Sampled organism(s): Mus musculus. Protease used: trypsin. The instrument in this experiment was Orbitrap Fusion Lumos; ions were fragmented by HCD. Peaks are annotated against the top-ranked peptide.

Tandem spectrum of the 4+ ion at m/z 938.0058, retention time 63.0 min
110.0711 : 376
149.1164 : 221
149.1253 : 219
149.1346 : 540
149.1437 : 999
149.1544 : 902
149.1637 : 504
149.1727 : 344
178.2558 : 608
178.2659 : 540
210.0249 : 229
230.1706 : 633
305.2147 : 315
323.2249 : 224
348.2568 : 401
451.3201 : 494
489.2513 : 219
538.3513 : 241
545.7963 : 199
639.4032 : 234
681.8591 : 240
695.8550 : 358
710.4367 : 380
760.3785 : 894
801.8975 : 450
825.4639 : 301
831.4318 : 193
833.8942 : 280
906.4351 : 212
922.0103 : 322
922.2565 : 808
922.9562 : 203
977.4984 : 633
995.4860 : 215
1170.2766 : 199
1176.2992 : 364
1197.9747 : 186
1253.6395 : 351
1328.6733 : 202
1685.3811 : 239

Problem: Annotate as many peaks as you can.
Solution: y1 at 451.3201; y2 at 538.3513; y3 at 639.4032; y4 at 710.4367; y5 at 825.4639; b6 at 977.4984; b6^2+ at 489.2513; b7^2+ at 545.7963; b8 at 1253.6395; b9^2+ at 695.8550; b10^2+ at 760.3785; b11^2+ at 833.8942; p-CH4SO^4+ at 922.0103; imm. H at 110.0711; cleaved tag at 305.2147; p-CH4SO^4+ iso1 at 922.2565

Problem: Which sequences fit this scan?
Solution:
  [+304.2071]-TREGNDLYHEM[+15.9949]IESGVINLK[+304.2071]DATSK[+304.2071]	99%